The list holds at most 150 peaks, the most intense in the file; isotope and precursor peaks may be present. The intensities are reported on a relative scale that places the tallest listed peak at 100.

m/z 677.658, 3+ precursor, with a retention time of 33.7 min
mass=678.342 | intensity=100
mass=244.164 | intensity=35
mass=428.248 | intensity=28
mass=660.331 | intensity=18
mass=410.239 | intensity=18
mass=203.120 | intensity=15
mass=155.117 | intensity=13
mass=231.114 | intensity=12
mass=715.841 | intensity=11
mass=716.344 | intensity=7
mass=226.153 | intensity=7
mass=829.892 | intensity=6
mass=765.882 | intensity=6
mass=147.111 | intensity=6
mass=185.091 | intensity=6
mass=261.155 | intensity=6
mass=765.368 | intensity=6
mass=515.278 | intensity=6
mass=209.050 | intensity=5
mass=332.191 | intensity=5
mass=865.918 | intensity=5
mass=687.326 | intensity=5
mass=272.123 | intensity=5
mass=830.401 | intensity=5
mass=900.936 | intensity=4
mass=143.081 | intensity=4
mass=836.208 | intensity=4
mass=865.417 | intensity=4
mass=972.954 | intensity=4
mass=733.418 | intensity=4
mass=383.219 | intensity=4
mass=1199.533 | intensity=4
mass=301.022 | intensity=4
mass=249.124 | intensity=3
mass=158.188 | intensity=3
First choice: VMAAEVGGTGGGRPEMAQAGGK - fairly high, 90%
Modified residues: none; Molecular formula: C82H139N27O29S2; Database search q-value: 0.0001; Species: Nitrospira moscoviensis
Fragment matches: 147.11 y1 | 203.12 a2 | 231.11 b2 | 261.16 y3 | 272.12 internal AAE | 332.19 y4 | 687.33 y15++ | 715.84 y16++ | 716.34 y16++ iso1 | 765.37 y17++ | 829.89 y18++ | 830.40 y18++ iso1 | 865.42 y19++ | 865.92 y19++ iso1 | 900.94 y20++

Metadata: The biological material was derived from Nitrospira moscoviensis. The sample: run type: fraction series; strain: M-1; genome: NZ_CP011801.1; material: cells; medium: NOB mineral salts medium with nitrite; setting: membrane bioreactor, steady state; extract: soluble protein fraction, high pH reversed-phase fractionated; fraction: high pH fraction 4. Proteins were subjected to digestion with trypsin. Run on Q Exactive.